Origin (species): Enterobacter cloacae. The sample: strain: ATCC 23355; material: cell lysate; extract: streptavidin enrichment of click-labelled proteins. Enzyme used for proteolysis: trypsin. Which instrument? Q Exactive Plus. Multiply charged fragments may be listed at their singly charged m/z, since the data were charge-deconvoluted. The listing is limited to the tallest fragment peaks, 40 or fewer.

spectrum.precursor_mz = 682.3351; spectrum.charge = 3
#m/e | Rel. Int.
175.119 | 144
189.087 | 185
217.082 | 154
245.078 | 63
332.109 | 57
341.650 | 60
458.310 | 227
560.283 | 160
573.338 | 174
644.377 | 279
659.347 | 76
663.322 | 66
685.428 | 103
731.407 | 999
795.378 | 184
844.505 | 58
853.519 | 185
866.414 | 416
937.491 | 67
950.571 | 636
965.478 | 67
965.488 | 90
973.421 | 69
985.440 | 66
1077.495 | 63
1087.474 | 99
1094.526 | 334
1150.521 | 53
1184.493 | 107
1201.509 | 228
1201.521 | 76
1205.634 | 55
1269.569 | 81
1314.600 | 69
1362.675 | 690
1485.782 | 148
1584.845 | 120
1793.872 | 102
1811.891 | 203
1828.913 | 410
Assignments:
175.119	y1
189.087	a2
217.082	b2
245.078	int. ED
332.109	b3
458.310	y4
573.338	y5
644.377	y6
731.407	y7
844.505	y8
973.421	b8
1087.474	b9
1184.493	b10-17
1201.509	b10
1314.600	b11
1485.782	y13
1584.845	y14
1811.891	y16-17
1828.913	y16
Potential peptides:
* SEDEVRQENNLSADVALR (99%)
Modifications: none; Chemical formula: C82H137N27O34; Error: +0.7 ppm; Share of listed intensity explained: 51%; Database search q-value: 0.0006; Neutral mass: 2043.983 Da